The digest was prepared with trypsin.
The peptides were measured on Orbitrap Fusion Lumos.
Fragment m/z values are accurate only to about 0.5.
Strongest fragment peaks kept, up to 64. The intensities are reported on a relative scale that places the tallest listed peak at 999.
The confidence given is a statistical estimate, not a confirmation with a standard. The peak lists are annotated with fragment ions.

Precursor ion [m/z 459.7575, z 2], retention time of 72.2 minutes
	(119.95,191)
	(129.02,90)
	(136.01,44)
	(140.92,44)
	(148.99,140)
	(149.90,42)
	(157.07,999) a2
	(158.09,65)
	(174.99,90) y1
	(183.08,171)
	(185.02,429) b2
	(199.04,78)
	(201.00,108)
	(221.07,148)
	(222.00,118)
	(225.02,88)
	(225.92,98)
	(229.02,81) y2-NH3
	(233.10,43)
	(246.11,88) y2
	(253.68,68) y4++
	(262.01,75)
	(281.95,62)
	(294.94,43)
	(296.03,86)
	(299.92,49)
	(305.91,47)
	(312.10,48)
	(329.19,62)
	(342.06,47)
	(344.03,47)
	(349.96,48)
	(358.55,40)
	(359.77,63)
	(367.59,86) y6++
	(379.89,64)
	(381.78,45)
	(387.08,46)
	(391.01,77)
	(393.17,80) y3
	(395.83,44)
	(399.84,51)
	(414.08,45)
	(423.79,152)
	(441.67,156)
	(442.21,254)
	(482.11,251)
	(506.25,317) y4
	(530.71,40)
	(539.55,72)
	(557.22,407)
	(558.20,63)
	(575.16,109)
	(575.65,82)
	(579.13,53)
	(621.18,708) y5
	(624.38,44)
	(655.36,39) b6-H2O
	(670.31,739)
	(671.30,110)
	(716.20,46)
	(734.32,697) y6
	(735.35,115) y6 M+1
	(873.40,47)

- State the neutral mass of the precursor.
  First m/z − 1.00728, then × 2: 917.500 Da.

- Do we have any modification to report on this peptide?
  Yes: oxidation on M6.

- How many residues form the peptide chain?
  It has 8 residues.

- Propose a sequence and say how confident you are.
  AIIDIM[Oxidation]AR - secure

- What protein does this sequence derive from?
  Phosphoglycerate kinase, chromosomal (cbbKC, P50319), residues 265 to 272.

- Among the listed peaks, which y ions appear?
  y1, y2, y3, y4, y5 and y6.